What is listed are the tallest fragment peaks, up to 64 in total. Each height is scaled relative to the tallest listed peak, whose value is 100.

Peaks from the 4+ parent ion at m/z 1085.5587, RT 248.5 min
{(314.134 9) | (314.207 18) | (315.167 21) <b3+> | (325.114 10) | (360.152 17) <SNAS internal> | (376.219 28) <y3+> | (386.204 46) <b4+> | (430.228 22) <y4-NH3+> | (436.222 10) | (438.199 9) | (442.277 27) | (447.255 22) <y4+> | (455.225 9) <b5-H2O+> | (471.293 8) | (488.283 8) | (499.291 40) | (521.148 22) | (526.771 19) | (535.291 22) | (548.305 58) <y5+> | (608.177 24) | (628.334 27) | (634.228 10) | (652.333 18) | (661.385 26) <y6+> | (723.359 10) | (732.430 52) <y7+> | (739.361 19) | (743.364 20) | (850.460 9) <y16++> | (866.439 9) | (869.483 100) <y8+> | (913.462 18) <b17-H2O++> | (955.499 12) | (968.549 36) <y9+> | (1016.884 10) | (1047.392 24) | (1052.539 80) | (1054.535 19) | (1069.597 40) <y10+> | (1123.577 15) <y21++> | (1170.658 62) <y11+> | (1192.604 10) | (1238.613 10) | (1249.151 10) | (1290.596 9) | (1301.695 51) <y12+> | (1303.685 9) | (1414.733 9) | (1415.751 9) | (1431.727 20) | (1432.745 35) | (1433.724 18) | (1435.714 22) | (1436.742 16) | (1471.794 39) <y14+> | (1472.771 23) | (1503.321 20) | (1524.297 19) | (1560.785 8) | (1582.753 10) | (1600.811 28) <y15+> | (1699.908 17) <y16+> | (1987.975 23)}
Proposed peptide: ISNASC[Carbamidomethyl]TTNC[Carbamidomethyl]LAPLAK[Acetyl]VIHDNFGIVEGLMTTVHAITATQK - possible; else [Acetyl]-ISNASC[Carbamidomethyl]TTNC[Carbamidomethyl]LAPLAKVIHDNFGIVEGLMTTVHAITATQK - possible
These differ only in where the modification sits.
Measured neutral mass: 4338.206 Da

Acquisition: The sample originates from Homo sapiens. Experimental condition: material: cell line; strain: COV318. The fragmentation method was HCD.